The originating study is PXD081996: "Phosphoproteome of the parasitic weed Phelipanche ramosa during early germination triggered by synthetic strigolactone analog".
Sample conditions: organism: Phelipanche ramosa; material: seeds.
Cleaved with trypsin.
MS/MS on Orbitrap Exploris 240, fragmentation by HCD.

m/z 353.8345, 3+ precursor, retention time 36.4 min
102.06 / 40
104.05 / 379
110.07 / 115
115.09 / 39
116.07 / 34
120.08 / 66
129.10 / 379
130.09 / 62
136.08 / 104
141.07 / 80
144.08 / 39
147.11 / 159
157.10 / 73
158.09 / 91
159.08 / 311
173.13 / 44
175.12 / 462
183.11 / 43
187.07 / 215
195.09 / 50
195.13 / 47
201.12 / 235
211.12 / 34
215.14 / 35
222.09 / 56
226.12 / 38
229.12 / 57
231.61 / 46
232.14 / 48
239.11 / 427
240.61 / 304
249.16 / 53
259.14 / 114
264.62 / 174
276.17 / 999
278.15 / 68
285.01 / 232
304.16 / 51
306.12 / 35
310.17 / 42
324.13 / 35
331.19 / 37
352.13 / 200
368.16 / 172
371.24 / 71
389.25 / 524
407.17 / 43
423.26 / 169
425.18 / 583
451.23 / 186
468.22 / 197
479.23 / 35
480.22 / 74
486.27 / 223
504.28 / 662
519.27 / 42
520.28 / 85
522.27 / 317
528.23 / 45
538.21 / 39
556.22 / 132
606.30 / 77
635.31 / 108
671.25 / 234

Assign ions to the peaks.
y1: 175.12
y2: 276.17
y3: 389.25
y3²⁺: 195.13
y4: 504.28
b2: 239.11
b3: 368.16
b4: 425.18
b5: 556.22
b6: 671.25
y1-NH3: 158.09
y2-NH3: 259.14
y3-H2O: 371.24
y4-H2O: 486.27
b4-H2O: 407.17
b5-H2O: 538.21
a2: 211.12
a5: 528.23
internal EG-CO: 159.08
internal EG: 187.07
internal DL-CO: 201.12
internal LT: 215.14
internal DL: 229.12
internal HEG-H2O: 306.12
internal HEG: 324.13
E immonium: 102.06
M immonium: 104.05
H immonium: 110.07

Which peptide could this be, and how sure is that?
THEGMDLTR
Estimated probability: 99%